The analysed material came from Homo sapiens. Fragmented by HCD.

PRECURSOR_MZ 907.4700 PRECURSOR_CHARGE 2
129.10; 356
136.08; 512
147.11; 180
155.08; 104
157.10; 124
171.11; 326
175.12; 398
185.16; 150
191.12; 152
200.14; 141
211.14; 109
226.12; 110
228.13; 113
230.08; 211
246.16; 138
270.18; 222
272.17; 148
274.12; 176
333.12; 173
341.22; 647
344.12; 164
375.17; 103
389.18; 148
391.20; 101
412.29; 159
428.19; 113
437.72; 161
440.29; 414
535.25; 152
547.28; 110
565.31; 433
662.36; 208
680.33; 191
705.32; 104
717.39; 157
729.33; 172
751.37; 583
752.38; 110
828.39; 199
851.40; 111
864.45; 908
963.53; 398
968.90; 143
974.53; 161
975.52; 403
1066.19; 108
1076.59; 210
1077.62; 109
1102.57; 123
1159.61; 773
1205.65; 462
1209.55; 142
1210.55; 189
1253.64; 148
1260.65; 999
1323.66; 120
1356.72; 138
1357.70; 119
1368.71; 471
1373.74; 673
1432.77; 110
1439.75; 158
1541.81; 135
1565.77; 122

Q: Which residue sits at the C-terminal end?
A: R, arginine.

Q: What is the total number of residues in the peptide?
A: Length: 16 residues.

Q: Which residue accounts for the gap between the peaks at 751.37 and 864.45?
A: The gap equals 113.08 and corresponds to leucine or isoleucine (L/I), which has a residue mass of 113.08.

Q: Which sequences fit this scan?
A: IC[Carbamidomethyl]TAYELVLADGSFVR, 90%

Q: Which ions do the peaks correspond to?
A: 175.12 (y1 +R), 565.31 (y5), 680.33 (y6 +D), 751.37 (y7 +A), 864.45 (y8 +L), 963.53 (y9 +V), 1076.59 (y10 +L), 1205.65 (y11 +E), 1368.71 (y12 +Y), 1439.75 (y13 +A), 274.12 (b2 +IC[Carbamidomethyl]), 375.17 (b3 +T), 851.40 (b7), 428.19 (b4-18), 333.12 (internal C[Carbamidomethyl]TA), 136.08 (Imm-Y)

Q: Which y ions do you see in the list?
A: y1, y5, y6, y7, y8, y9, y10, y11, y12 and y13.

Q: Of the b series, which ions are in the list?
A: b2, b3 and b7.

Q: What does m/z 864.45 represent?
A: The signal at m/z 864.45 corresponds to y8, namely the last 8 residues (LADGSFVR), charge 1+.

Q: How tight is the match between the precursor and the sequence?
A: Error in ppm: +9.6 (calculated m/z 907.4613).